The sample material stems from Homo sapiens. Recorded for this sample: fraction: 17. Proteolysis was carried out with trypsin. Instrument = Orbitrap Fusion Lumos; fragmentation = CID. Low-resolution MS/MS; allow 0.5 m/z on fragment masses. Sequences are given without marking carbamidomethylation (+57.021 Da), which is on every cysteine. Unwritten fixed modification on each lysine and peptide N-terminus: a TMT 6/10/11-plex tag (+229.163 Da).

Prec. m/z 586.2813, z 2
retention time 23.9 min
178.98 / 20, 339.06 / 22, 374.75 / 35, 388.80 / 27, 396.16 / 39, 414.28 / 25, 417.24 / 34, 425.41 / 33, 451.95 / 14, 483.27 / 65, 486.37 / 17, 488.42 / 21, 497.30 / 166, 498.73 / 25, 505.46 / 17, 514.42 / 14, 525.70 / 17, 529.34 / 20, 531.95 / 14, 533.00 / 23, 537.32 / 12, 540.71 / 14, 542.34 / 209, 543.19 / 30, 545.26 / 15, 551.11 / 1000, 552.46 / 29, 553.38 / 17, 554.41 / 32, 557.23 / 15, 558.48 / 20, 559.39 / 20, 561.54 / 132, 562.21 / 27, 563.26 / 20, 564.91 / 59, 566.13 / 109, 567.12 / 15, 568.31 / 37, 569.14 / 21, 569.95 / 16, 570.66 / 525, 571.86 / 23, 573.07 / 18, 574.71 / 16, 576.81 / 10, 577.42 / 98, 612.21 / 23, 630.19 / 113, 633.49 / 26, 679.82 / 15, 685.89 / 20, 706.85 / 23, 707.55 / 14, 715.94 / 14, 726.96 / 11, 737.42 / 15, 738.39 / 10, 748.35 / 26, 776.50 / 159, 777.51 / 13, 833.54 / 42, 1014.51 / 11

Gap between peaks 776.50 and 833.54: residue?
They sit 57.04 apart, and that matches glycine (G) (residue mass 57.02).

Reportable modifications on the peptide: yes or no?
None.

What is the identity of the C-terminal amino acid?
The residue is cysteine (C).

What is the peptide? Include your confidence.
ALQPHGCC
Reliability: 0.99
Alternative assignments: nothing close

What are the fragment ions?
178.98 y1; 339.06 y2; 396.16 y3; 414.28 b2; 497.30 b7++; 542.34 b3; 543.19 b3 isotope; 577.42 precursor-H2O++; 612.21 y5-H2O; 630.19 y5; 776.50 b5; 777.51 b5 isotope; 833.54 b6

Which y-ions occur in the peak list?
y1, y2, y3 and y5.